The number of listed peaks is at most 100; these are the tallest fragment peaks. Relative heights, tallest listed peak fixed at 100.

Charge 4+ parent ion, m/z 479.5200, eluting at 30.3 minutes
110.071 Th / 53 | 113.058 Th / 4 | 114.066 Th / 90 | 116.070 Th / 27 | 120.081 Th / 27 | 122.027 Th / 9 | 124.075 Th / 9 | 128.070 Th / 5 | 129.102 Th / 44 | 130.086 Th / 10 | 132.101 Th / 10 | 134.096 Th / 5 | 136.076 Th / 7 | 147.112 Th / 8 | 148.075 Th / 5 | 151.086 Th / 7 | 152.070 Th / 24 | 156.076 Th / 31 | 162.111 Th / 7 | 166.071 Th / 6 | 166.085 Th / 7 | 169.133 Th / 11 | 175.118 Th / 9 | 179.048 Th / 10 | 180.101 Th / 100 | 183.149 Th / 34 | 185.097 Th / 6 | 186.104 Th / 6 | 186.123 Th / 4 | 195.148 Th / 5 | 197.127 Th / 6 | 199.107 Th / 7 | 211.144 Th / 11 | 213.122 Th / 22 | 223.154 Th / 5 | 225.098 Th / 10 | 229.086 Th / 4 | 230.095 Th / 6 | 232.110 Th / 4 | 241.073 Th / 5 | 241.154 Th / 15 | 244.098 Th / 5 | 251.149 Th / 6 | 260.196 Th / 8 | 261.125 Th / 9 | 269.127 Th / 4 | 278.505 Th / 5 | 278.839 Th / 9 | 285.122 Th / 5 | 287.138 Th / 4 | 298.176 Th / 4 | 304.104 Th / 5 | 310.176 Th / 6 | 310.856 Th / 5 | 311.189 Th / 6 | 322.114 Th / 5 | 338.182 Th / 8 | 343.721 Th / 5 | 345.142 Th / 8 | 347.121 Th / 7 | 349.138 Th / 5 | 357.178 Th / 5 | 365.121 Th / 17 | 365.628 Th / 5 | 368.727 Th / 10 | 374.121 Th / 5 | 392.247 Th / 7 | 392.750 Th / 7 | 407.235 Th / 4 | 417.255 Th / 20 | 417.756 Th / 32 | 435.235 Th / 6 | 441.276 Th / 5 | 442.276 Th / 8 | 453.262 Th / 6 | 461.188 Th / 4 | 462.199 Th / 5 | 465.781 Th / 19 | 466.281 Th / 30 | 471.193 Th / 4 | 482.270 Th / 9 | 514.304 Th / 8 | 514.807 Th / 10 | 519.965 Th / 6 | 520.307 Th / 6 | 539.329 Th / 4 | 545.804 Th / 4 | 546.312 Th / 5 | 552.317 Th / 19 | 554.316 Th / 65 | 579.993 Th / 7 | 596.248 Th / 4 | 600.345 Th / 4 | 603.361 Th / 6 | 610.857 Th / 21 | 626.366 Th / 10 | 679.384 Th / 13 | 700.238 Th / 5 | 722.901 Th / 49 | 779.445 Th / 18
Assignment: LM[+15.9949]PLSHLPLRDSPPLGR [near certain]
Mods: oxidation on M2 | Elemental formula: C85H143N25O23S | Calculated mass: 1914.0509 Da | Precursor mass error: -0.0 ppm | Share of listed intensity explained: 26% | Bonds covered: 10 of 16 | Protein: Transmembrane protein 178A (TMEM178A, Q8NBL3) | Protein positions: 59-75 | Organism: Homo sapiens | Observed mass: 1914.051 Da | Order not fixed by the main ion series: L1-M2, P8-D11, P14-G16
Interpreted peaks: immonium H 110.071 | y1 175.118 | b2-CH4SO 197.127 | b2 261.125 | int(PLS) 298.176 | int(LSH) 338.182 | int(PLSH) 435.235 | y4 442.276 | y12+++ 453.262 | y13+++ 482.270 | y14+++ 519.965 | y5 539.329 | y10-NH3++ 545.804 | y15+++ 552.317 | y10++ 554.316 | y11++ 610.857 | y6 626.366 | y12++ 679.384 | y13++ 722.901 | y14++ 779.445

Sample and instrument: The sample was obtained from Homo sapiens. Experimental condition: material: urine; clinical group: healthy; extract: endogenous peptide fraction (ultrafiltrate); fraction: fraction 7-9; method: LC-MS/MS, Q Exactive. The technique used to fragment the peptides was HCD.